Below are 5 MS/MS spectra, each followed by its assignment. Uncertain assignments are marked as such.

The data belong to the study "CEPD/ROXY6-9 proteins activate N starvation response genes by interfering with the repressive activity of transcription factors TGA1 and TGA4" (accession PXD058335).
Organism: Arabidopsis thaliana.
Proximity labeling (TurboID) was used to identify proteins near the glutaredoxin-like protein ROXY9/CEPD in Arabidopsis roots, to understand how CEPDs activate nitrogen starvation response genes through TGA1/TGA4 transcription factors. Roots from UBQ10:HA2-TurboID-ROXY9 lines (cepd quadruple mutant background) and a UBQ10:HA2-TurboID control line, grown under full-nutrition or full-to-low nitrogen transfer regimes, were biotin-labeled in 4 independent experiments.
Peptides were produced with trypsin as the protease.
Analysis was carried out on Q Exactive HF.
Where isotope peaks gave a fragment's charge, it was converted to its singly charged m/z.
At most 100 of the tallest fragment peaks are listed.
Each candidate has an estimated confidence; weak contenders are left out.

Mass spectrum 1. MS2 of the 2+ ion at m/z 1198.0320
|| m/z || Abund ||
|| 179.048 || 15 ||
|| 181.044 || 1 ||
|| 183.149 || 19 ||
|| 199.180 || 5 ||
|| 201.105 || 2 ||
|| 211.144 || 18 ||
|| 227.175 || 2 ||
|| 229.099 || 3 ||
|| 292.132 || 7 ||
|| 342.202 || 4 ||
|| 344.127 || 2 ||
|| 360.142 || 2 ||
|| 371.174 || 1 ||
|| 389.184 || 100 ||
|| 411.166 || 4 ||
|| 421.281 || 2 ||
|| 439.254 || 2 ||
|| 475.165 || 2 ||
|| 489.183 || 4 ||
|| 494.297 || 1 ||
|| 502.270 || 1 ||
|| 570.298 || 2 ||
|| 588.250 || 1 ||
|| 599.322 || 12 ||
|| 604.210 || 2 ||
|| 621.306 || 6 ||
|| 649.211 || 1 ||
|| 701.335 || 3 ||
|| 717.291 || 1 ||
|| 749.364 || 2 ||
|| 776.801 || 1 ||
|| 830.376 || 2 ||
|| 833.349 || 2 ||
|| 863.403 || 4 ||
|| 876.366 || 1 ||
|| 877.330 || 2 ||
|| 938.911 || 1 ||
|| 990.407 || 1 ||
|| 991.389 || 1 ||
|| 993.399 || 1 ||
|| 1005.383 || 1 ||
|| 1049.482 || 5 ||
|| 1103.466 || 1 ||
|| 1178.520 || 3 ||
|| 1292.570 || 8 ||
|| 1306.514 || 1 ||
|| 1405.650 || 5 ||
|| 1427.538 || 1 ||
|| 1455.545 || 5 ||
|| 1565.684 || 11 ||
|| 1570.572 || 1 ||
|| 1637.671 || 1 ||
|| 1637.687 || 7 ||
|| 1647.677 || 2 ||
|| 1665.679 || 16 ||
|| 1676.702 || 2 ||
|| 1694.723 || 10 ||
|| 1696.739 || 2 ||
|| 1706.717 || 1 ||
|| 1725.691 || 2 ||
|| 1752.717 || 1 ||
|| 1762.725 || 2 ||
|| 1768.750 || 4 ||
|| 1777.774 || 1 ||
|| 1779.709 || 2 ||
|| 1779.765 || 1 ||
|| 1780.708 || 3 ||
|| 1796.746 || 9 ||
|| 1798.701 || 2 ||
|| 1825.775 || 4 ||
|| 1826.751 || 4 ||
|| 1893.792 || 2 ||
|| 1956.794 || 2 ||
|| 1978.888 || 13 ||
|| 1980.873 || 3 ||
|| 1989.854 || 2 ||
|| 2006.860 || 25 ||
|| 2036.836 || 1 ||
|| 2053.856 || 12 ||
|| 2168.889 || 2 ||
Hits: not identified

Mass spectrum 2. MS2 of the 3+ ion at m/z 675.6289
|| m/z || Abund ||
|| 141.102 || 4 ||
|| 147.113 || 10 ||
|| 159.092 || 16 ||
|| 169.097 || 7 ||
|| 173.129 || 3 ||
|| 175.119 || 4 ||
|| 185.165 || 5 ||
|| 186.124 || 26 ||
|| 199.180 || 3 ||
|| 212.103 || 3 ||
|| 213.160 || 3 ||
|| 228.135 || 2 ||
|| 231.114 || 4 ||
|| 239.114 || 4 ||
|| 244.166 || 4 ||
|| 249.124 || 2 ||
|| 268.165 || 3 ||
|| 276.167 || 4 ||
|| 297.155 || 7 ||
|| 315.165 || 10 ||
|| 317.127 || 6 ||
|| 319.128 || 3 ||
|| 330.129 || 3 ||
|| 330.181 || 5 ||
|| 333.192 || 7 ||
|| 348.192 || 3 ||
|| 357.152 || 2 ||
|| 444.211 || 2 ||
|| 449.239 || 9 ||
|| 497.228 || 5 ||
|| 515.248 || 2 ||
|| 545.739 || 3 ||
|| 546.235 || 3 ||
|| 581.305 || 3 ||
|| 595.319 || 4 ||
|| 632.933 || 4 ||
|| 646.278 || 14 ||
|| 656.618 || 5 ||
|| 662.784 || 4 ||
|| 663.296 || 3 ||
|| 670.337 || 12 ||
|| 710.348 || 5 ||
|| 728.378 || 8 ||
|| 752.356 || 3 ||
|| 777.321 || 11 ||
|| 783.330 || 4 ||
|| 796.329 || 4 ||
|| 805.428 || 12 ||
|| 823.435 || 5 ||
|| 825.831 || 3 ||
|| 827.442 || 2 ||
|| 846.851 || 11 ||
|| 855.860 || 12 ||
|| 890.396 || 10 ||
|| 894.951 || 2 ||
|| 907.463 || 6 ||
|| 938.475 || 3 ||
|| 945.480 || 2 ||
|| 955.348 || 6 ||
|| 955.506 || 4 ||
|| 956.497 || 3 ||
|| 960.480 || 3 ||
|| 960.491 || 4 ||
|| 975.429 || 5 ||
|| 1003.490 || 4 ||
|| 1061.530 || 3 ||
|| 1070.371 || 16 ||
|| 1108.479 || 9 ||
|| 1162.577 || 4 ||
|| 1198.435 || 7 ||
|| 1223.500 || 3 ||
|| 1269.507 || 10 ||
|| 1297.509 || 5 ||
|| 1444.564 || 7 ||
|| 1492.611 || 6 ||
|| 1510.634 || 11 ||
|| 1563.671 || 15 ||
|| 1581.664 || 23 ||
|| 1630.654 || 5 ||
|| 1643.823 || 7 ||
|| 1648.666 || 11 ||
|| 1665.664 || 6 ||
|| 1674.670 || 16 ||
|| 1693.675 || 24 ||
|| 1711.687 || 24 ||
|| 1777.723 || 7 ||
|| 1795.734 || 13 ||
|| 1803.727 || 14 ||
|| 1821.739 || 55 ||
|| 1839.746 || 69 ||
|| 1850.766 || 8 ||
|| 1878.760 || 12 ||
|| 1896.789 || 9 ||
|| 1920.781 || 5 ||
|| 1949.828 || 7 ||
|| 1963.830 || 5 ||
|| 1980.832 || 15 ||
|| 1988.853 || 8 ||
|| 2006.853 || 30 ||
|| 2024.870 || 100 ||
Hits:
#1 GKEEAWTDDQVFFTWK, carrying a calcium ion in place of two protons (+37.947 Da) at an undetermined site (90%)
Peaks accounted for: 147.113 y1, 159.092 immonium W, 169.097 b2-17, 186.124 b2, 228.135 QV internal, 249.124 b5-18^2+, 297.155 b3-18, 315.165 b3, 330.129 EEA internal, 333.192 y2, 444.211 b4, 497.228 b5-18, 515.248 b5, 581.305 y4, 656.618 y15^3+, 662.784 y10^2+, 728.378 y5, 796.329 b13^2+, 827.442 y6, 846.851 b14^2+, 855.860 y13^2+, 938.475 y7-17, 955.348 b8, 955.506 y7, 975.429 y15-18^2+, 1070.371 b9, 1198.435 b10, 1223.500 y9, 1269.507 a11, 1297.509 b11, 1444.564 b12, 1492.611 y11-18, 1510.634 y11, 1563.671 y12-18, 1581.664 y12, 1674.670 b14-18, 1693.675 y13-17, 1821.739 y14-18, 1839.746 y14, 1850.766 a15, 1878.760 b15, 1949.828 y15-18, 2024.870 precursor

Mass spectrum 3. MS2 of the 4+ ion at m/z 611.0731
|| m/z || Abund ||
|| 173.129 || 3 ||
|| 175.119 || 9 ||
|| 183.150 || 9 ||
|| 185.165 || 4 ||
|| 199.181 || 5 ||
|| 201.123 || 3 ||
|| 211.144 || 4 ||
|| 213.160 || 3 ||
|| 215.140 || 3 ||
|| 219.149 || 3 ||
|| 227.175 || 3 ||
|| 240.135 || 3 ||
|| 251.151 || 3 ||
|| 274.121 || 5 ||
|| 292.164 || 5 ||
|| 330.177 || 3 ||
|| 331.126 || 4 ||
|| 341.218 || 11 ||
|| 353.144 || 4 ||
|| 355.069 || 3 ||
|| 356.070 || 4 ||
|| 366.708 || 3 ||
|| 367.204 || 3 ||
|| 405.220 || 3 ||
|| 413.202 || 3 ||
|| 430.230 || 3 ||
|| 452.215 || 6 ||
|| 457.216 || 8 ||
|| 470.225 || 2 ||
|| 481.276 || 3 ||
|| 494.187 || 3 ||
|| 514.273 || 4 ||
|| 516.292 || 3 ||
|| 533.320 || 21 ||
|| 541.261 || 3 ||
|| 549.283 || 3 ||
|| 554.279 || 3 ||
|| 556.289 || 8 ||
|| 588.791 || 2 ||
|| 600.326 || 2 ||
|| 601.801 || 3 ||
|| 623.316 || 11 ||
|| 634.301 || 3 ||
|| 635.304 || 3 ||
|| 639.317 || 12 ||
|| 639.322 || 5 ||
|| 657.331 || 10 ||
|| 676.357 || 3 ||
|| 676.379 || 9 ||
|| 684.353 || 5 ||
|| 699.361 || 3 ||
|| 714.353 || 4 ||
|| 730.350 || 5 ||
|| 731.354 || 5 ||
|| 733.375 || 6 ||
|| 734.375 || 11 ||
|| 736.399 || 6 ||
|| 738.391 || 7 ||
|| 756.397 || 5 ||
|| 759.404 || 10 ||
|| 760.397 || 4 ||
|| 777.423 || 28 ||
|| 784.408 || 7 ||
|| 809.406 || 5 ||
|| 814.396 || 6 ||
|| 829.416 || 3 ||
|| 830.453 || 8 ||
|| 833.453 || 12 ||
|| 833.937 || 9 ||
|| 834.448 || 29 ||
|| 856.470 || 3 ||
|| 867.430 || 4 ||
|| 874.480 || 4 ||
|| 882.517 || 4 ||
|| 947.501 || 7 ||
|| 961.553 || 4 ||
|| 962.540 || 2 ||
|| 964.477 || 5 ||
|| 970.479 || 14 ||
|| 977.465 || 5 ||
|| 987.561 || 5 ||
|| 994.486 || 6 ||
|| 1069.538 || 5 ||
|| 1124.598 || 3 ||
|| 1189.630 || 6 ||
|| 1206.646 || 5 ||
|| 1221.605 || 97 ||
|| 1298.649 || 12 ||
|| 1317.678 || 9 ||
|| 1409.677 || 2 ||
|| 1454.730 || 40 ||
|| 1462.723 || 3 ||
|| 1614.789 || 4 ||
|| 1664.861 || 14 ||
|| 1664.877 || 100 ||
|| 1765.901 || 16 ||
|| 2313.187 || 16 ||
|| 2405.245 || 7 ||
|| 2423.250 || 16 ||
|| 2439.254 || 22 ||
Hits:
#1 KGPLHE[+14.0157]TPISDQYKPLGYLDR (90%)
Modifications: methylation on E6
Calculated mass: 2440.2751 Da
Precursor mass error: -4.8 ppm
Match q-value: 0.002
Peaks accounted for: 175.119 y1, 292.164 b8^3+, 330.177 b6-17^2+, 331.126 SDQ internal, 413.202 PISD internal, 481.276 y8^2+, 494.187 SDQY internal, 516.292 b5-17, 533.320 b5, 541.261 PISDQ internal, 623.316 y5, 676.379 b6, 684.353 y11^2+, 736.399 y6, 756.397 b20^3+, 760.397 b7-17, 777.423 b7, 784.408 y13^2+, 833.453 y7, 856.470 b8-18, 874.480 b8, 961.553 y8, 987.561 b9, 1124.598 y9, 1189.630 b11, 1317.678 b12, 1454.730 y12, 1462.723 b13-18, 1664.861 y14, 1765.901 y15, 2313.187 y20

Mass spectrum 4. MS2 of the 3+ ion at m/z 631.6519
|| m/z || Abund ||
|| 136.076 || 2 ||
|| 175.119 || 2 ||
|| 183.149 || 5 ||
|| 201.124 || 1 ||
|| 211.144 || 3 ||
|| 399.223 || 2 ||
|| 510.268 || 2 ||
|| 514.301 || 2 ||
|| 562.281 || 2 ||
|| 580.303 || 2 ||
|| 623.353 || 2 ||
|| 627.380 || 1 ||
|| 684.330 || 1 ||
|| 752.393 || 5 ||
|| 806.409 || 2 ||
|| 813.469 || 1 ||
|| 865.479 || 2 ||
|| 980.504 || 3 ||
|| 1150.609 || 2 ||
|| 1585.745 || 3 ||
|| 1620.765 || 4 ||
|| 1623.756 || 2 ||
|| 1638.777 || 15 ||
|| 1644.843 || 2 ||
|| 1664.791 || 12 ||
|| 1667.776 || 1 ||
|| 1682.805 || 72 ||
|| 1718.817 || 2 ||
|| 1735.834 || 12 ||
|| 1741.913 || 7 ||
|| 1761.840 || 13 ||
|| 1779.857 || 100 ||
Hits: not identified

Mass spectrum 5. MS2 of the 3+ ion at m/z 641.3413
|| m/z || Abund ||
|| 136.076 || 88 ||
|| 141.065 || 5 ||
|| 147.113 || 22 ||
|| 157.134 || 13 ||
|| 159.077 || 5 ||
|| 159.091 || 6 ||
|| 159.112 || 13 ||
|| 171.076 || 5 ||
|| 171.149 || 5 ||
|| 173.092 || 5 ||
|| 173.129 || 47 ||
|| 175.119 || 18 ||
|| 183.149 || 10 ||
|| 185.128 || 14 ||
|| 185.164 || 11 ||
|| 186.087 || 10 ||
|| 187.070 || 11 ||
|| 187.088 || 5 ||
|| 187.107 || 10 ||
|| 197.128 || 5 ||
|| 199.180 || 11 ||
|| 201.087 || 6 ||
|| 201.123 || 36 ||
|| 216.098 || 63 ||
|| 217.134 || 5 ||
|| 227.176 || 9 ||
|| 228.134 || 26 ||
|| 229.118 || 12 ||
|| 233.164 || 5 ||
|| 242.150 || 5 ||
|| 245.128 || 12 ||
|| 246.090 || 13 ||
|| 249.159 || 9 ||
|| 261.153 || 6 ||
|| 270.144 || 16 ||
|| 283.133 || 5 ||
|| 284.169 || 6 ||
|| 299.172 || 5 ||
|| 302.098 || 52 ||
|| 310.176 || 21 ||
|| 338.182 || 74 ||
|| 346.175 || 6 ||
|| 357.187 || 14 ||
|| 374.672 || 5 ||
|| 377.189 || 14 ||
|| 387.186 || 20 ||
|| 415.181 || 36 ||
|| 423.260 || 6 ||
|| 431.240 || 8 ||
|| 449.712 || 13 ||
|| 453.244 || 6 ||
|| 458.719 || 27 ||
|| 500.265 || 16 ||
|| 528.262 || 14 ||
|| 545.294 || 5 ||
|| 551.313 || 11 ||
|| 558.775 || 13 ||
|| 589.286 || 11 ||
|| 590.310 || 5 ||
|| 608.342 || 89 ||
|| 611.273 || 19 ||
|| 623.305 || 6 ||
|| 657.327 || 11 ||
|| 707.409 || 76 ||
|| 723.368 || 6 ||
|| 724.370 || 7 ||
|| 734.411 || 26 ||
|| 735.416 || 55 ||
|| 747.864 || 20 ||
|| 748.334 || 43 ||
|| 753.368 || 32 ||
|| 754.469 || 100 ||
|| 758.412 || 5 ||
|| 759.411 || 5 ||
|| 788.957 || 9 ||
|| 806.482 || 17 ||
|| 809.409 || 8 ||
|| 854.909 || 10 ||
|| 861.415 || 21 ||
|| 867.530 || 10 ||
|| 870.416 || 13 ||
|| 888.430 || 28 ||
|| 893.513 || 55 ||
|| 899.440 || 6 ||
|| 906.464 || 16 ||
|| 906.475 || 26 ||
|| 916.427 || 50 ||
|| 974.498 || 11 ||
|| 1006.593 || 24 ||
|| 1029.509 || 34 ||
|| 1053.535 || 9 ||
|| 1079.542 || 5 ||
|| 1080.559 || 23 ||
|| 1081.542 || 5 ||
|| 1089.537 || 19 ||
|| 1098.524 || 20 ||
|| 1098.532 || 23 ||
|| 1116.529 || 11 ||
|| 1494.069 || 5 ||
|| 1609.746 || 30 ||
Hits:
#1 AERPPW[+15.9949]YLSVVGGALYK (60%)
#2 AERP[+15.9949]PWYLSVVGGALYK (5%)
#3 AERPP[+15.9949]WYLSVVGGALYK (5%)
Same sequence; the site is what is uncertain.
Peaks accounted for (top candidate): 136.076 immonium Y, 147.113 y1, 159.091 immonium W, 173.092 a2, 186.087 GGA internal, 201.087 b2, 242.150 GAL internal, 299.172 GGAL internal, 310.176 y2, 357.187 b3, 377.189 b6^2+, 423.260 y3, 449.712 b7-18^2+, 458.719 b7^2+, 551.313 y5, 558.775 b9^2+, 608.342 y6, 707.409 y7, 753.368 b6, 806.482 y8, 888.430 a7, 893.513 y9, 916.427 b7, 1006.593 y10, 1029.509 b8, 1098.532 b9-18, 1116.529 b9